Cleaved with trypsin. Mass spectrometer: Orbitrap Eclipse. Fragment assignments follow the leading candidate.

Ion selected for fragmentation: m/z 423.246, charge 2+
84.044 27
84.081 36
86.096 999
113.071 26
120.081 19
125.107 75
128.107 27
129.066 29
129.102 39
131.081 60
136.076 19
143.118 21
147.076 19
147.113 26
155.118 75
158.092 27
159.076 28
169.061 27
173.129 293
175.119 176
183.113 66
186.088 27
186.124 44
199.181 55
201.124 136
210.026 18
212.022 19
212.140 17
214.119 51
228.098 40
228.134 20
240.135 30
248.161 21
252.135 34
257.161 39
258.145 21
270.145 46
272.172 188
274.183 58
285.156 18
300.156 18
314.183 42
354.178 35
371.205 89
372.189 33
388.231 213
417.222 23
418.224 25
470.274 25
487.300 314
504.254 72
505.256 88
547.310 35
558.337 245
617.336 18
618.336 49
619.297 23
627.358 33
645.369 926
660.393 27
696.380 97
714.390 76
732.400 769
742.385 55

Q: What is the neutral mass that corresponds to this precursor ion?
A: The m/z less the proton mass (1.00728), all multiplied by 2, is 844.477 Da.

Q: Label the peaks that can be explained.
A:
imm(L/I)	86.10
SA-CO internal	131.08
y1-NH3	158.09
SA internal	159.08
a2	173.13
y1	175.12
b2-H2O	183.11
VN-CO internal	186.12
b2	201.12
VN internal	214.12
SAV-H2O internal	240.14
y2-NH3	257.16
SAV internal	258.15
b3-H2O	270.15
AVN internal	285.16
y6-H2O(2+)	314.18
y3-NH3	371.21
SAVN internal	372.19
y3	388.23
y4-NH3	470.27
y4	487.30
y5	558.34
y6-H2O	627.36
y6	645.37
y7-H2O	714.39
y7	732.40

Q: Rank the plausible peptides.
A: LSSAVNVR
Confidence in the match: 0.99
Probable co-eluting peptide: GGLLSGGQR (2+, m/z 422.74): b3 228.13, y4 417.22, y5 504.25, y6 617.34